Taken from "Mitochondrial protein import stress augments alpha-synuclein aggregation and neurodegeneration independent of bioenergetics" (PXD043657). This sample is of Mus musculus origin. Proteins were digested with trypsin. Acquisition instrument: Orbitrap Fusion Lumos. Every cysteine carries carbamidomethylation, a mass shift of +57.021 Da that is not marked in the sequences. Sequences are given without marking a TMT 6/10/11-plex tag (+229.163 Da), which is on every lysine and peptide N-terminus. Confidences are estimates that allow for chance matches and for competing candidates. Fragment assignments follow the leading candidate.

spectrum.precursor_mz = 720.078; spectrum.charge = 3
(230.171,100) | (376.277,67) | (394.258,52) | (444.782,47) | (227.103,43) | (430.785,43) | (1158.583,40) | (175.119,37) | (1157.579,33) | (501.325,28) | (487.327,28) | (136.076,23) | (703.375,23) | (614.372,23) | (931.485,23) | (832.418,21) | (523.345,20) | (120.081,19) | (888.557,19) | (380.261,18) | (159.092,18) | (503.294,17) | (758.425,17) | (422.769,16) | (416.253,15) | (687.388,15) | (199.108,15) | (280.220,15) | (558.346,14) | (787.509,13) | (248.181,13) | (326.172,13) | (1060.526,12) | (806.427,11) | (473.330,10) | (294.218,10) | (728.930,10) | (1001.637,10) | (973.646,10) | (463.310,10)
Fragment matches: 230.171: cleaved tag; 394.258: b3 2+; 444.782: b4 2+; 1158.583: y10 M+1; 175.119: y1; 1157.579: y10; 501.325: b5 2+; 703.375: y6; 614.372: b7 2+; 931.485: y8; 832.418: y7; 888.557: b4; 503.294: y4; 787.509: b3; 326.172: internal PEV; 1060.526: y9; 294.218: b1 2+; 1001.637: b5; 973.646: a5
Match: KAETLPEVEAELSQR
Match probability: 99%
Elemental formula: C88[13C]8H162N22[15N]2O31 | Calculated monoisotopic mass: 2157.2047 Da | Share of listed intensity explained: 55% | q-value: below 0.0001 | From protein: Liprin-alpha 4 (Ppfia4, B8QI36)